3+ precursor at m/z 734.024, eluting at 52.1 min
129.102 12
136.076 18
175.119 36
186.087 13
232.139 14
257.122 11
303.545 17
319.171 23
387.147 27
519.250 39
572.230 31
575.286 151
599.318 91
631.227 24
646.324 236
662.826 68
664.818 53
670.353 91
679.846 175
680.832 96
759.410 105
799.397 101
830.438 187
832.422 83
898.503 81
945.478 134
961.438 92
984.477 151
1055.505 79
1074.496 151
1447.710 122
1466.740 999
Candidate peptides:
1. RAELEAEGQAAEDALANAASGR	firm
Chemical formula: C88H146N30O36
Explained intensity: 47%
Cleavages seen: 14 of 21
Source protein: Glucose-6-phosphate 1-epimerase (CHLRE_05g234651v5, A0A2K3DSM7)
Neutral mass: 2199.050 Da
Stretches of unproven order: R1-E5, G8-Q9, N17-A19
Assigned peaks: [(646.324, "y_7"), (830.438, "y_9"), (575.286, "y_6"), (984.477, "b_9"), (1074.496, "y_11"), (945.478, "y_10"), (759.410, "y_8"), (799.397, "b_7"), (599.318, "b_5"), (670.353, "b_6"), (1055.505, "b_10"), (519.250, "b_10-H2O^2"), (175.119, "y_1"), (387.147, "EAEG internal"), (319.171, "y_3"), (232.139, "y_2"), (186.087, "GQ internal"), (257.122, "GQA internal")]

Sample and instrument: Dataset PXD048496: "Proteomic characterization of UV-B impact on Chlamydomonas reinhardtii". Origin (species): Chlamydomonas reinhardtii. Conditions of this sample: material: cells, membrane-enriched pellet; treatment: UV-B; time: 16 h; medium: High Salt Medium. The proteins had been digested by trypsin. Spectra from Q Exactive HF.